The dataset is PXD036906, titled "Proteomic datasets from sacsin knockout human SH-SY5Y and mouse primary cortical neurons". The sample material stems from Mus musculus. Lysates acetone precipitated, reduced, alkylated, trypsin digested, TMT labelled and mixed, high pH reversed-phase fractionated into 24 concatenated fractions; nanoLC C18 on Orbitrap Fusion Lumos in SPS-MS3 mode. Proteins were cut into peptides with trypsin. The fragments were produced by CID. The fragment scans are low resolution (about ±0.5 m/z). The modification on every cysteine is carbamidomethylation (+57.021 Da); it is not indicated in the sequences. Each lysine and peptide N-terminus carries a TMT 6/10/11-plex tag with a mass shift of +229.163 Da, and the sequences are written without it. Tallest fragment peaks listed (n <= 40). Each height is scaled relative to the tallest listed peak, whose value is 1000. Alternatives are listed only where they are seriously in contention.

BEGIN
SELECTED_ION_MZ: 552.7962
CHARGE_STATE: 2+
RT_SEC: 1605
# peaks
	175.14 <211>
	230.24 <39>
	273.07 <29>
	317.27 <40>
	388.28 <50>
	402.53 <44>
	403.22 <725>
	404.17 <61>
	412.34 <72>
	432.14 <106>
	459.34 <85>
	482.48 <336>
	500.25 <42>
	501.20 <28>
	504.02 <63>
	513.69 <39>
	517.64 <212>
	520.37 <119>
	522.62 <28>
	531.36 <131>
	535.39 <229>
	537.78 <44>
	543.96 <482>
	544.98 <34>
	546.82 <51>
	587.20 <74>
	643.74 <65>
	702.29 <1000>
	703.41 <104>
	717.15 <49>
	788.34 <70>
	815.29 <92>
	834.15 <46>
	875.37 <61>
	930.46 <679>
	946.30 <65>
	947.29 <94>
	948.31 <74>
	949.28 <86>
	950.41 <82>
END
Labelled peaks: 175.14 -> y1 +R | 403.22 -> y3 +LD | 788.34 -> y7 | 317.27 -> b1 +S | 388.28 -> b2 +A | 459.34 -> b3 +A | 587.20 -> b4 +Q | 702.29 -> b5 +D | 815.29 -> b6 +L | 930.46 -> b7 +D | 273.07 -> y2-NH3 | 500.25 -> y4-H2O | 543.96 -> precursor-H2O++ | 404.17 -> y3 M+1 | 703.41 -> b5 M+1
Proposed peptide: SAAQDLDR - 0.99
Mods: only the fixed ones | Molecular formula: C42[13C]4H78N13[15N]O17 | Theoretical neutral mass: 1103.5774 Da | Matched intensity: 63% | Bond coverage: 7 of 7 | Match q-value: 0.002 | Protein: Liprin-alpha 4 (Ppfia4, B8QI36) | Location: 656-663 | Observed mass: 1103.578 Da | Residues whose order the peaks leave open: none